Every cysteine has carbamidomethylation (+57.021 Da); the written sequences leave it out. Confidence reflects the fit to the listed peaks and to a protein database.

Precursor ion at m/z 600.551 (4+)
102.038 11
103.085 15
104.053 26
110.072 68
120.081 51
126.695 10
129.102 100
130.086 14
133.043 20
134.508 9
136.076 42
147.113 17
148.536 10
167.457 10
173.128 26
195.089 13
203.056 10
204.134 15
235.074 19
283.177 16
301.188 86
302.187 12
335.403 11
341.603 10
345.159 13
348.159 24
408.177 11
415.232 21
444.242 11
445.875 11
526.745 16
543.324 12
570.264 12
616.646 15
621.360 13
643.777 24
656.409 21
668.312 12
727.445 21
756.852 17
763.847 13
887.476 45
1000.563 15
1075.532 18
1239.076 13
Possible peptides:
1. M(ox)SIFGHSMGGHGALICALKNPGK: confident, 99%
Chemical formula: C103H167N31O29S3
Monoisotopic mass: 2398.1708 Da
Bond coverage: 15 of 22
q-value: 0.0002
Protein: S-formylglutathione hydrolase (ESD, P10768)
Organism: Homo sapiens
Residues the ladder does not order: M1-S2, F4-G5, S7-H11, G12-A13
Marked peaks:
  104.053 M immonium
  110.072 H immonium
  120.081 F immonium
  129.102 y1-H2O
  130.086 y1-NH3
  133.043 C(cam) immonium
  147.113 y1
  195.089 internal-GH
  204.134 y2
  235.074 b2
  283.177 y3-H2O
  301.188 y3
  345.159 b6²⁺
  348.159 b3
  415.232 y4
  444.242 y8²⁺
  543.324 y5
  616.646 y18³⁺
  621.360 y12²⁺
  643.777 b13²⁺
  656.409 y6
  727.445 y7
  756.852 b15²⁺
  887.476 y8
  1000.563 y9

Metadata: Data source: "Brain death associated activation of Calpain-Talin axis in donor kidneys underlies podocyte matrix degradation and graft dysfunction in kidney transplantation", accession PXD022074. Species of origin: Homo sapiens. Protease for the digest: trypsin. Acquisition was done on Q Exactive HF.